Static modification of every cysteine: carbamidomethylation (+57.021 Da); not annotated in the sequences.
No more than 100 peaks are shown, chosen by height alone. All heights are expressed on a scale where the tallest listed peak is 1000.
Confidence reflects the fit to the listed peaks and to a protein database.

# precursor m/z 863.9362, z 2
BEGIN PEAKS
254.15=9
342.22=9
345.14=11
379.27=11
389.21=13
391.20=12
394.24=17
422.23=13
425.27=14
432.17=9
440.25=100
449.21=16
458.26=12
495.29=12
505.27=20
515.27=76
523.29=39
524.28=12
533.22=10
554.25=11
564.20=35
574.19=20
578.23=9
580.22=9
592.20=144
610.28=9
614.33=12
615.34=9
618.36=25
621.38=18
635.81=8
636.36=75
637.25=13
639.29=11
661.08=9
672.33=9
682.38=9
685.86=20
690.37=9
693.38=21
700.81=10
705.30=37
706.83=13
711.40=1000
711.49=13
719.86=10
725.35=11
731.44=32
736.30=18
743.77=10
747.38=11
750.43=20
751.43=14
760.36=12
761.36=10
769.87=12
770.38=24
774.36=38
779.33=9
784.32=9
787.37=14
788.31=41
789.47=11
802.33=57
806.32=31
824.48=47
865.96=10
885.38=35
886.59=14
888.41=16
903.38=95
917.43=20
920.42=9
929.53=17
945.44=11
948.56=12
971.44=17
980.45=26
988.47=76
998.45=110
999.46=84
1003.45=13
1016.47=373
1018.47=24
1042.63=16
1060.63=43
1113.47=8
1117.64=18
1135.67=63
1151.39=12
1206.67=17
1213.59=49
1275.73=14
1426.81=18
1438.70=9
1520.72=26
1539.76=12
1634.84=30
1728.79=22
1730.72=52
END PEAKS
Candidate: CSDTGAPITIPVGPATLG (90%)
Modified residues: only the fixed ones
Precursor error: -1.7 ppm
Cleavages seen: 6 of 17
Protein: ATP synthase subunit beta (PDIGIT_LOCUS4140, A0A9W4U8R2)
Protein's organism: Periconia digitata
Observed mass: 1725.858 Da
Cleavage: one end was not made by the enzyme
Stretches of unproven order: C1-A6, P7-I8, P11-V12, P14-G18
Peaks accounted for: 458.26 is y5+, 515.27 is y6+, 711.40 is y8+, 824.48 is y9+, 1135.67 is y12+, 592.20 is b6+, 802.33 is b8+, 903.38 is b9+, 1016.47 is b10+, 440.25 is y5-H2O+, 693.38 is y8-H2O+, 1117.64 is y12-H2O+, 574.19 is b6-H2O+, 784.32 is b8-H2O+, 885.38 is b9-H2O+, 998.45 is b10-H2O+, 1520.72 is b16-H2O+, 988.47 is a10+, 254.15 is PVG internal, 345.14 is DTGA internal, 999.46 is b10-H2O+ 13C

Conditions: Origin (species): Periconia digitata. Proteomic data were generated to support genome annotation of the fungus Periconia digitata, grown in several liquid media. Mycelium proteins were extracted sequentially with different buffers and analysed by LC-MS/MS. Sample details: strain: Y3 (CNCM I-4278); material: mycelium. The enzyme used for digestion was trypsin. Instrument = timsTOF Pro.